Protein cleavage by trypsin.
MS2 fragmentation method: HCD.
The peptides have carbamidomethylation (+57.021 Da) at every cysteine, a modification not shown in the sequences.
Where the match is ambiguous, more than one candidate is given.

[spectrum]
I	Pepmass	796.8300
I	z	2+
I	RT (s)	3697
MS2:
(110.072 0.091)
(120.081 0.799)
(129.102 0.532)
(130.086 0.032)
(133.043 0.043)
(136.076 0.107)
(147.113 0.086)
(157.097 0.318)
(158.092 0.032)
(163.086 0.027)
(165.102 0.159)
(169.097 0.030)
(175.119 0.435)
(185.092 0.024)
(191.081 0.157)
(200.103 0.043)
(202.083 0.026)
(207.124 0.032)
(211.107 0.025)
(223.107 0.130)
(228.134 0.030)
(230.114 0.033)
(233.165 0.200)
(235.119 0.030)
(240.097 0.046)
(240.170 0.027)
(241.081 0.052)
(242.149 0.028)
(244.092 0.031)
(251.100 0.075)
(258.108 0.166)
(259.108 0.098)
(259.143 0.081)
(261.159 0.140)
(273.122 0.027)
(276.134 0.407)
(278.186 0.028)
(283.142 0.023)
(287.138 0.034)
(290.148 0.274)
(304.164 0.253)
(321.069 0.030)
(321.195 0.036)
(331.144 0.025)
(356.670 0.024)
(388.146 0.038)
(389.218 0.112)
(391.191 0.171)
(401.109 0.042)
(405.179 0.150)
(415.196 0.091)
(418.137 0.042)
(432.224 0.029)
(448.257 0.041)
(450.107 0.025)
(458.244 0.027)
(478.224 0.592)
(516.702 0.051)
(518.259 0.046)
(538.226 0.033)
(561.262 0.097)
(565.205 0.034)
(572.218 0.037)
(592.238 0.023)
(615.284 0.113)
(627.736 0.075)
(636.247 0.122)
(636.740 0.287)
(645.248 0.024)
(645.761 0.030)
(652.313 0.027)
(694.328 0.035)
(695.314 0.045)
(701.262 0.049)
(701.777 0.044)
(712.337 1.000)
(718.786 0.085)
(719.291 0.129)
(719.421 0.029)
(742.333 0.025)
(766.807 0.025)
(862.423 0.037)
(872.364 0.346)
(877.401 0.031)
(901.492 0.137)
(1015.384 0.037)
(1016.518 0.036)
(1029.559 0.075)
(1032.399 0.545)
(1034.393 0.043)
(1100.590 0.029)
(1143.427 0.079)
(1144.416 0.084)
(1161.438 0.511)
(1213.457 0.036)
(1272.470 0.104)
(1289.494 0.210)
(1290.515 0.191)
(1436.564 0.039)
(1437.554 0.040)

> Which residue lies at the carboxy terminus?
Residue: arginine (R).

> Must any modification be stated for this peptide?
Yes. On the peptide: carbamylation on the N-terminus.

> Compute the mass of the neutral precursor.
Mass (neutral) 1591.645 Da, computed as (m/z − 1.00728) × 2.

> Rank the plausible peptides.
1) [+43.0058]-LFQECCPHSTDR	almost certain

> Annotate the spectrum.
110.072	immonium H
120.081	immonium F
129.102	a1
133.043	immonium C(cam)
157.097	b1
158.092	y1-NH3
175.119	y1
207.124	internal PH-CO
230.114	internal QE-CO
235.119	internal PH
240.097	internal QE-H2O
258.108	internal QE
273.122	y2-NH3
276.134	internal FQ
290.148	y2
304.164	b2
321.069	internal CC
356.670	y6 2+
391.191	y3
405.179	internal FQE
415.196	b3-NH3
418.137	internal QEC
432.224	b3
450.107	internal ECC
478.224	y4
516.702	y8 2+
538.226	internal PHSTD
561.262	b4
565.205	internal FQEC
572.218	y9-H2O 2+
615.284	y5
636.247	y10-H2O 2+
636.740	y10-NH3 2+
645.248	y10 2+
694.328	y6-H2O
695.314	y6-NH3
701.262	b11-NH3 2+
712.337	y6
718.786	y11 2+
719.291	y11 2+ isotope
872.364	y7
1032.399	y8
1143.427	y9-H2O
1144.416	y9-NH3
1161.438	y9
1272.470	y10-NH3
1289.494	y10
1436.564	y11

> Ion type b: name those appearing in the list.
b1, b2, b3 and b4.